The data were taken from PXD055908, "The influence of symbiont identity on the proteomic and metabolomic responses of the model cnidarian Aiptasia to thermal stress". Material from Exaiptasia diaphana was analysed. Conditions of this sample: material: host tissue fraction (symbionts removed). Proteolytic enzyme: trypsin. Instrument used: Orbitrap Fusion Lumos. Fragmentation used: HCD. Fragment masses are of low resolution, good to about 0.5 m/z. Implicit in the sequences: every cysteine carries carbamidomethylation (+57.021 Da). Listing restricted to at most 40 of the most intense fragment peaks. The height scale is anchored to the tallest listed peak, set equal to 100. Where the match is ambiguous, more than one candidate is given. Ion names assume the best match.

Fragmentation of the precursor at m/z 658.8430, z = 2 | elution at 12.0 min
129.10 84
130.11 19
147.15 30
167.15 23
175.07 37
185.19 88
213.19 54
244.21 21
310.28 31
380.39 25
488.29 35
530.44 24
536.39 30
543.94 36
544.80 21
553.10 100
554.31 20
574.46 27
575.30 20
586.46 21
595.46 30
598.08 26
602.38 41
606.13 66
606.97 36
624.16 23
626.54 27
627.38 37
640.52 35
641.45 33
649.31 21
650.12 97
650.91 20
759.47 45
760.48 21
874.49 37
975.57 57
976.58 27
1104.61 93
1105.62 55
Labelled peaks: 175.07 = y1, 574.46 = y5, 759.47 = y7, 380.39 = y7++, 874.49 = y8, 975.57 = y9, 488.29 = y9++, 1104.61 = y10, 553.10 = y10++, 602.38 = y11++, 213.19 = b2, 536.39 = b10++, 185.19 = a2, 530.44 = a5, 650.12 = precursor-H2O++, 760.48 = y7 13C, 976.58 = y9 13C, 1105.62 = y10 13C
Assignment: LVETDGQKEAAR 0.99
Modified residues: none | Monoisotopic mass: 1315.6732 Da | Bond coverage: 8 of 11 | Neutral mass: 1315.671 Da